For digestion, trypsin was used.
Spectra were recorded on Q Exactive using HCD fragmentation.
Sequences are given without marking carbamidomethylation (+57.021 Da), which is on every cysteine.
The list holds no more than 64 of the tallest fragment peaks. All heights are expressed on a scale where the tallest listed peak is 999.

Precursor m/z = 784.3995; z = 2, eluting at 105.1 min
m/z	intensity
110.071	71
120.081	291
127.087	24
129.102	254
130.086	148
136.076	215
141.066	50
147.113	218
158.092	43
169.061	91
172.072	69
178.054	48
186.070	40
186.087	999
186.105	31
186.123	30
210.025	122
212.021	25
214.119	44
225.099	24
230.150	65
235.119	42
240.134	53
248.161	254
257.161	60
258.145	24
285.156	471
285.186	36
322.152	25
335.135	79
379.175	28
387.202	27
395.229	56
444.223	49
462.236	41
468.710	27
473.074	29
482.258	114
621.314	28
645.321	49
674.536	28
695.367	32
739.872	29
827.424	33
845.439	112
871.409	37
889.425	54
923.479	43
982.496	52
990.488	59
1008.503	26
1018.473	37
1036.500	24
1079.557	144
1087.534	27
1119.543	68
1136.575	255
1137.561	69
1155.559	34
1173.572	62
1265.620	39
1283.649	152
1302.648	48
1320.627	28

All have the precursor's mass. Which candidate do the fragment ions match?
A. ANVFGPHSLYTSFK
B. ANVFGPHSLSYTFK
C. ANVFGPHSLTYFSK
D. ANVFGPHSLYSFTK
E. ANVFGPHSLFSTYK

Pick D, ANVFGPHSLYSFTK.

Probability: 99%
What each peak is:
186.087	b2
285.156	b3
120.081	Imm-F
1136.575	y10
248.161	y2
129.102	y1-H2O
147.113	y1
136.076	Imm-Y
1283.649	y11
130.086	y1-NH3
1079.557	y9
482.258	y4
845.439	y7
169.061	b2-NH3
110.071	Imm-H
1119.543	y10-NH3
230.150	y2-H2O
1173.572	b11
257.161	a3
395.229	y3
982.496	y8
645.321	y5
1302.648	b12-H2O
214.119	internal NV
158.092	a2
923.479	b9
235.119	internal PH
462.236	b9++
1265.620	y11-H2O
1155.559	b11-H2O
827.424	y7-H2O
186.123	internal NV-CO
739.872	y13-H2O++
379.175	internal GPHS
1320.627	b12
322.152	internal PHS
225.099	internal HS